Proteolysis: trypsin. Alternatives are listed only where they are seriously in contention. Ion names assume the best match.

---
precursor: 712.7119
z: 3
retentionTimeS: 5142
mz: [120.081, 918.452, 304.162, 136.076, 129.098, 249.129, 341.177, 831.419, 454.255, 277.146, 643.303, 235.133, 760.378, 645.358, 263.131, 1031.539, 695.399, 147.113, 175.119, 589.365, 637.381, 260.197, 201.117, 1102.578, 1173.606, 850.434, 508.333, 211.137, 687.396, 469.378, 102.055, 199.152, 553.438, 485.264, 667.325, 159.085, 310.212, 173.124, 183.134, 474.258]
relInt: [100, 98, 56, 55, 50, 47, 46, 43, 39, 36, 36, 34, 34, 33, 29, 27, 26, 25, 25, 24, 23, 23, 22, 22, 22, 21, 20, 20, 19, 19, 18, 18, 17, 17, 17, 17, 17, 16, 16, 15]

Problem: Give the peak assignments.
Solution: y(1) +R = 175.119, y(2) +E = 304.162, y(5) +LID = 645.358, y(6) +D = 760.378, y(7) +A = 831.419, y(8) +S = 918.452, y(9) +I = 1031.539, y(10) +A = 1102.578, y(11) +A = 1173.606, b(7) = 850.434, internal PVL = 310.212, imm E = 102.055, imm F = 120.081, imm Y = 136.076

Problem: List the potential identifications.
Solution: FEPVLTYIAAISADLIDER, very high

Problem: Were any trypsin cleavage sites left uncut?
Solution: No missed sites.

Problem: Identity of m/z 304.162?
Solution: Ion: y(2). m/z: 304.162. Corresponds to the last 2 residues (ER), charge 1+.